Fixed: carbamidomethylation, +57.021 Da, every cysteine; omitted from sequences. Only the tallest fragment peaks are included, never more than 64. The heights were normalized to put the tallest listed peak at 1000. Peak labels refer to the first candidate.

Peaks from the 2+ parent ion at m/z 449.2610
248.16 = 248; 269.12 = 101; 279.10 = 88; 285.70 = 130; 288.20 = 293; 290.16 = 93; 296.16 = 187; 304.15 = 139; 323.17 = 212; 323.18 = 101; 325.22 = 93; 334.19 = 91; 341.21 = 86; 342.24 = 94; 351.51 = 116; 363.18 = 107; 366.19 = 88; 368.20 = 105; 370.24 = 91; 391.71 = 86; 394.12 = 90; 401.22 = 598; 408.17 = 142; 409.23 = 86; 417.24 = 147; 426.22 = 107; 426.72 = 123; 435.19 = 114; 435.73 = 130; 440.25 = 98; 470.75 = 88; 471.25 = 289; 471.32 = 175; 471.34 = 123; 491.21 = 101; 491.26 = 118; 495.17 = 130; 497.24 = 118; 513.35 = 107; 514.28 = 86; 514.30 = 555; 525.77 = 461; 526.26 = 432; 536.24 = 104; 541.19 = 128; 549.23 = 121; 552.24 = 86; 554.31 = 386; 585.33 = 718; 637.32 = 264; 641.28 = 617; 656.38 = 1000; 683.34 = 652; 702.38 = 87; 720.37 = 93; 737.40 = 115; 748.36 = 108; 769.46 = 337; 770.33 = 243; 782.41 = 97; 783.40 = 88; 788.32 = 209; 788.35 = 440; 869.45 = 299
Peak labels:
ion	m/z
y3	401.22
y4	514.30
y5	585.33
y6	656.38
y7	769.46
p-H2O++	440.25
Call: QLAALPER [confident]
Modifications: none; Share of listed intensity explained: 25%; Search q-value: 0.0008; Protein match: Zinc metalloprotease (CCNA_00251, A0A0H3C5H5); Protein positions: 71-78; Species: Caulobacter vibrioides; Measured neutral mass: 896.507 Da; Residues the ladder does not order: P6-R8

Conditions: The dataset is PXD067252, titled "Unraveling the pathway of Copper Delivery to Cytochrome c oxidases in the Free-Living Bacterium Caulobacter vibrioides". The sample was taken from Caulobacter vibrioides NA1000. Recorded for this sample: strain: NA1000; material: whole cells. The digestion used trypsin. The instrument was timsTOF Pro.